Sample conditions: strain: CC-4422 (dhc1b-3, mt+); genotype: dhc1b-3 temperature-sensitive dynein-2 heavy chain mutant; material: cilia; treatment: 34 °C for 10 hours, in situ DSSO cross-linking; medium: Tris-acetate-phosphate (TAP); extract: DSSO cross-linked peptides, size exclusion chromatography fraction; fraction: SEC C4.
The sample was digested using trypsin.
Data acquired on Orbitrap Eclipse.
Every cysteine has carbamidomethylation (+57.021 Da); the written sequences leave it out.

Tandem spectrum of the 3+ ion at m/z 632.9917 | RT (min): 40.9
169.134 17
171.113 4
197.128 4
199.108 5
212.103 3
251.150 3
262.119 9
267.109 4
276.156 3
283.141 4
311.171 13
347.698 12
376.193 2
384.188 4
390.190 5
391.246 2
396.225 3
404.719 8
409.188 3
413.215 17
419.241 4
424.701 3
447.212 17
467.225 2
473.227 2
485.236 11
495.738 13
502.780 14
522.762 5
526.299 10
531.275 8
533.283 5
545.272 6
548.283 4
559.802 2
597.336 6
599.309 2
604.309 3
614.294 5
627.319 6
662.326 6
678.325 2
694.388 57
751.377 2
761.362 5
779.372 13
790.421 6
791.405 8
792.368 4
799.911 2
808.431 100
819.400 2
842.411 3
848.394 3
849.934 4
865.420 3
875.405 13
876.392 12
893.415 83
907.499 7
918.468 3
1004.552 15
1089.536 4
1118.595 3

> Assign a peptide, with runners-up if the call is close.
TPTGQFFNPVNPALHEK, 98%

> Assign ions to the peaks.
* 169.134 = internal PV-CO
* 171.113 = a2
* 197.128 = internal PV
* 199.108 = b2
* 212.103 = internal NP
* 251.150 = internal LH
* 262.119 = internal FN
* 267.109 = internal HE
* 276.156 = y2
* 283.141 = internal NPA
* 311.171 = internal NPV
* 347.698 = y6(2+)
* 384.188 = internal PTGQ
* 396.225 = internal NPAL
* 404.719 = y7(2+)
* 409.188 = internal FFN
* 413.215 = y3
* 419.241 = internal PALH
* 467.225 = b5-H2O
* 485.236 = b5
* 502.780 = y9(2+)
* 526.299 = y4
* 548.283 = internal PALHE
* 559.802 = y10(2+)
* 597.336 = y5
* 599.309 = y16(3+)
* 614.294 = b6-H2O
* 627.319 = precursor-NH3(3+)
* 678.325 = internal PTGQFF
* 694.388 = y6
* 751.377 = a7
* 761.362 = b7-H2O
* 779.372 = b7
* 790.421 = y7-H2O
* 791.405 = y7-NH3
* 808.431 = y7
* 849.934 = y15(2+)
* 865.420 = a8
* 875.405 = b8-H2O
* 876.392 = b8-NH3
* 893.415 = b8
* 907.499 = y8
* 1004.552 = y9
* 1089.536 = b10
* 1118.595 = y10